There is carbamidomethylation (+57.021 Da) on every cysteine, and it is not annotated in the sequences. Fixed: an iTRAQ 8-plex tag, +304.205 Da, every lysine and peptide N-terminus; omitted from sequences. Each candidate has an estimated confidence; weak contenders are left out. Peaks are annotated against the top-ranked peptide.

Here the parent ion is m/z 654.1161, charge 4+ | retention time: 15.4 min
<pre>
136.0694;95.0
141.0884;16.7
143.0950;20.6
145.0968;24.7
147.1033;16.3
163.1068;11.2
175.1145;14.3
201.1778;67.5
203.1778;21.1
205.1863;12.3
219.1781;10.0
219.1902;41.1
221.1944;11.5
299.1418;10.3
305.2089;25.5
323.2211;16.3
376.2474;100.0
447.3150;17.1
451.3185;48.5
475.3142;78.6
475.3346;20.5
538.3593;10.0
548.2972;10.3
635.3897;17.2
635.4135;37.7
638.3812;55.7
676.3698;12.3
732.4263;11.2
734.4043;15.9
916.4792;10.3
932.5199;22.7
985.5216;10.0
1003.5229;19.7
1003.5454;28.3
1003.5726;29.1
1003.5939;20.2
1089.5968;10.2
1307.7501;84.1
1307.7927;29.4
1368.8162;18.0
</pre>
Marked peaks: 376.2474 b1, 475.3142 b2, 638.3812 b3, 451.3185 y1, 635.4135 y3, 932.5199 b11 2+, 1003.5229 b6, 1368.8162 y7, 447.3150 a2, 734.4043 int GKED, 732.4263 y4-H2O, 916.4792 b5, 538.3593 y2
Sequence: AVYYDSEIGKEDPSK [secure]
Chemical formula: C96[13C]21H185N26[15N]3O37
Theoretical neutral mass: 2612.4102 Da
Bond coverage: 10 of 14
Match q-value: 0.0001
Protein match: Ferredoxin--NADP reductase, chloroplastic (Ahy_A06g029056, A0A445CSB5)
Position in protein: 177-191
Species: Arachis hypogaea
Order not shown by the fragments: Y4-D5, E7-I8, G9-E11

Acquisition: The biological material was derived from Arachis hypogaea. Experimental condition: run type: fraction series; material: shell; extract: high-pH reversed-phase peptide fraction; itraq channels: mixed treatment conditions. The digestion used trypsin. Tandem mass spectra were obtained on TripleTOF 5600.